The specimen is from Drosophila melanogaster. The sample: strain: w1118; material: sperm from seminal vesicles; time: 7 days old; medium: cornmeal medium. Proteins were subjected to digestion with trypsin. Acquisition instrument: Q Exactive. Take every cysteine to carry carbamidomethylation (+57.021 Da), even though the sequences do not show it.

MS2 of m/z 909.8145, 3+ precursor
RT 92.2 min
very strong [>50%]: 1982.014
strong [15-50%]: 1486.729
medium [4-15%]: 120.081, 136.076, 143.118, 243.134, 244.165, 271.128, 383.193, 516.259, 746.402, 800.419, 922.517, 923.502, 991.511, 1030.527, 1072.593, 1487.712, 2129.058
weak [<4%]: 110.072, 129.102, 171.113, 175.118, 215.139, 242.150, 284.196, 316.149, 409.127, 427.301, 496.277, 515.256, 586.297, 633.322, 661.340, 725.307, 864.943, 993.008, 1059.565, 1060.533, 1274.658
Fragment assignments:
- 110.072: imm(H)
- 120.081: imm(F)
- 143.118: a(2)
- 171.113: b(2)
- 175.118: y(1)
- 215.139: int EL-CO
- 243.134: int EL
- 284.196: b(3)
- 316.149: int LSD
- 383.193: int PGVE
- 496.277: int PGVEL
- 746.402: b(7)
- 800.419: y(14)(2+)
- 864.943: y(15)(2+)
- 922.517: y(8)
- 991.511: y(18)(2+)
- 1059.565: y(9)
- 1274.658: y(11)
- 1486.729: y(13)
- 1982.014: y(18)
- 2129.058: y(19)
Top candidate: GILSDLFPGVELPDSQHPHLEASLR (strong)
Modifications: none | Chemical formula: C122H191N33O38 | Theoretical neutral mass: 2726.4028 Da | Error: +6.9 ppm | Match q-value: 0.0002 | From protein: Dynein heavy chain at 16F (Dhc16F, Q9VWZ3) | Residues: 1633-1657 | Order taken from the database: G1-I2, S4-L6, P8-V10, P13-D14, S15-Q16, P18-L24